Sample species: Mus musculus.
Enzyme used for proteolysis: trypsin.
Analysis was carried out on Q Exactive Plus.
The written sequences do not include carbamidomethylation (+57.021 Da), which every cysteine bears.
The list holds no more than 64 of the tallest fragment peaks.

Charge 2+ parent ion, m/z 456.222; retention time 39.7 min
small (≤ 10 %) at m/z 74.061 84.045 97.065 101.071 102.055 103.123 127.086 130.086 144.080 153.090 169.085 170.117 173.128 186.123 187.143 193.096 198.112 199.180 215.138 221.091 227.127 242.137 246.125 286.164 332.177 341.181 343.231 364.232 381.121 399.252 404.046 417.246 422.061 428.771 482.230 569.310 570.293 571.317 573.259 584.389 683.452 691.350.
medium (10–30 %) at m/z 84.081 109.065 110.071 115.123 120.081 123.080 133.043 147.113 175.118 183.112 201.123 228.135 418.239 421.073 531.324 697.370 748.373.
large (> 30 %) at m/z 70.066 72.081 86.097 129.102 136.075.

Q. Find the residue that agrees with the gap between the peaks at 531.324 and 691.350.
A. Gap: 160.026 | Match: cysteine (C) with carbamidomethylation | Residue mass: 160.031

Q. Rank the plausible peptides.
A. YGCLSGVR (confidence 0.99)

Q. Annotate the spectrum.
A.
mz,ion
86.097,Imm-L/I
136.075,Imm-Y
72.081,Imm-V
175.118,y1
418.239,y4
748.373,y7
531.324,y5
133.043,Imm-C(cam)
691.350,y6
221.091,b2
381.121,b3
193.096,a2

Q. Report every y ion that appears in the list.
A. y1, y4, y5, y6 and y7.

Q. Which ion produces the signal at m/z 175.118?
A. The peak at m/z 175.118 is assigned to y1, which represents the last residue (R), charge 1+.

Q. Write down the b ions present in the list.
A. b2 and b3.